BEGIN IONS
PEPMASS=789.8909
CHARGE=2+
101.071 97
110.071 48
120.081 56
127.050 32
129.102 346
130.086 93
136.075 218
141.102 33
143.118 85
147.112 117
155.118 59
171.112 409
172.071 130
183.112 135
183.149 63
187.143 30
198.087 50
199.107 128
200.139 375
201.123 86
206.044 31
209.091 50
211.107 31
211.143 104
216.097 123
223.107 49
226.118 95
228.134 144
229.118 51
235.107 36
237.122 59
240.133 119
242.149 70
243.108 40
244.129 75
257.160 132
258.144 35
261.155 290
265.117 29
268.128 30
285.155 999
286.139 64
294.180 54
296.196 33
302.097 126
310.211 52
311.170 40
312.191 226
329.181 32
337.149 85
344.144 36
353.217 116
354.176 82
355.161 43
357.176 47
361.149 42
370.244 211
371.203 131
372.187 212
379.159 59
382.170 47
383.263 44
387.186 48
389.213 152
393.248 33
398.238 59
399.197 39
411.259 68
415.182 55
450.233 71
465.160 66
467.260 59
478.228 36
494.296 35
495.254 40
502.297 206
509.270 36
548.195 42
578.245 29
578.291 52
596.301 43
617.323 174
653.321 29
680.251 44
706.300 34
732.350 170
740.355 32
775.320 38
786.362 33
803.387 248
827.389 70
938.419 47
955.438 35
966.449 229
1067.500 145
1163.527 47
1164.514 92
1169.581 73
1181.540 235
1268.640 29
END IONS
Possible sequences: {"LGNINTYADDLQNK": 0.99}
Modified residues: none; Monoisotopic mass: 1577.7686 Da; Precursor mass error: -0.8 ppm; Intensity explained: 71%; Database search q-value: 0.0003; Protein match: Apolipoprotein A-IV (Apoa4, P02651); Residues: 66-79; Observed mass: 1577.767 Da; Stretches of unproven order: L1-G2
What each peak is:
- Q immonium, 101.071
- y1-H2O, 129.102
- y1-NH3, 130.086
- Y immonium, 136.075
- a2, 143.118
- y1, 147.112
- b2, 171.112
- GN internal, 172.071
- NT-H2O internal, 198.087
- NI-CO internal, 200.139
- DL-CO internal, 201.123
- NT internal, 216.097
- NI internal, 228.134
- DL internal, 229.118
- YA internal, 235.107
- TY-CO internal, 237.122
- LQ internal, 242.149
- QN internal, 243.108
- y2-NH3, 244.129
- a3, 257.160
- y2, 261.155
- TY internal, 265.117
- b3-NH3, 268.128
- b3, 285.155
- ADD internal, 302.097
- INT-H2O internal, 311.170
- INT internal, 329.181
- DDL internal, 344.144
- DLQ internal, 357.176
- NTY-H2O internal, 361.149
- a4, 370.244
- y3-H2O, 371.203
- y3-NH3, 372.187
- NTY internal, 379.159
- y3, 389.213
- b4, 398.238
- GNIN internal, 399.197
- ADDL internal, 415.182
- YADD internal, 465.160
- b5-NH3, 495.254
- y4, 502.297
- b6-NH3, 596.301
- y5, 617.323
- y6, 732.350
- y7-NH3, 786.362
- y7, 803.387
- y8, 966.449
- y9, 1067.500
- y10-H2O, 1163.527
- y10-NH3, 1164.514
- y10, 1181.540

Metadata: Species of origin: Rattus norvegicus. Proteins were cut into peptides with trypsin.